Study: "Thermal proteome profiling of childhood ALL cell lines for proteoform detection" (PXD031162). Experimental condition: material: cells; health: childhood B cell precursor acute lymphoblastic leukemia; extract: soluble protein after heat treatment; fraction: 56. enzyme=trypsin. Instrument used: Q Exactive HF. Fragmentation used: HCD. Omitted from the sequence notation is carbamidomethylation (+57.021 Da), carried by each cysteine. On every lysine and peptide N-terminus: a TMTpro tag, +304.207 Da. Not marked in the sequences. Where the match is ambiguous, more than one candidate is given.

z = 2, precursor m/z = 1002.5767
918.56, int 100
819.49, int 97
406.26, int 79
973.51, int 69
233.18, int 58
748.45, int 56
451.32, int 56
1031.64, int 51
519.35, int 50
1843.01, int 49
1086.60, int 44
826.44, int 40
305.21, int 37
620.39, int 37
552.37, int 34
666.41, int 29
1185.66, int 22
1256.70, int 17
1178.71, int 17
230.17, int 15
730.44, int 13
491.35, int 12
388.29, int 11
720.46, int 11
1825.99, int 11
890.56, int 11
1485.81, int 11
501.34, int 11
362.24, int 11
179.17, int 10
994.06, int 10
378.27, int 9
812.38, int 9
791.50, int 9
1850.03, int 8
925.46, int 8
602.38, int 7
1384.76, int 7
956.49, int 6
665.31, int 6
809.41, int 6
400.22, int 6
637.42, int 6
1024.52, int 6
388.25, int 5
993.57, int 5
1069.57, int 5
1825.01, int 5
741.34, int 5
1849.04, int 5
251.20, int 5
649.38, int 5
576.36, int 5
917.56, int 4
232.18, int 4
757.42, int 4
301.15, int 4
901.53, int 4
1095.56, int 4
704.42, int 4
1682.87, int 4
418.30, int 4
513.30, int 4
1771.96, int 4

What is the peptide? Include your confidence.
TITQAVIFCNTK (0.99)

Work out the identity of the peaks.
918.56 -> b6; 819.49 -> b5; 406.26 -> b1; 973.51 -> y5; 748.45 -> b4; 451.32 -> y1; 1031.64 -> b7; 519.35 -> b2; 1086.60 -> y6; 826.44 -> y4; 305.21 -> cleaved tag; 620.39 -> b3; 552.37 -> y2; 666.41 -> y3; 1185.66 -> y7; 1256.70 -> y8; 1178.71 -> b8; 730.44 -> b4-H2O; 491.35 -> a2; 720.46 -> a4; 890.56 -> a6; 1485.81 -> y10; 501.34 -> b2-H2O; 994.06 -> precursor-NH3++; 378.27 -> a1; 791.50 -> a5; 602.38 -> b3-H2O; 1384.76 -> y9; 956.49 -> y5-NH3; 809.41 -> y4-NH3; 400.22 -> int(TQAV); 993.57 -> precursor-H2O++; 1069.57 -> y6-NH3; 649.38 -> y3-NH3; 301.15 -> int(TQA); 901.53 -> b6-NH3

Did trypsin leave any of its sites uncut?
Missed sites: 0.

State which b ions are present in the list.
b1, b2, b3, b4, b5, b6, b7 and b8.

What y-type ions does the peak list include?
y1, y2, y3, y4, y5, y6, y7, y8, y9 and y10.

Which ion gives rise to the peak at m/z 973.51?
The peak at m/z 973.51 comes from y5, that is, the last 5 residues (FCNTK), charge 1+.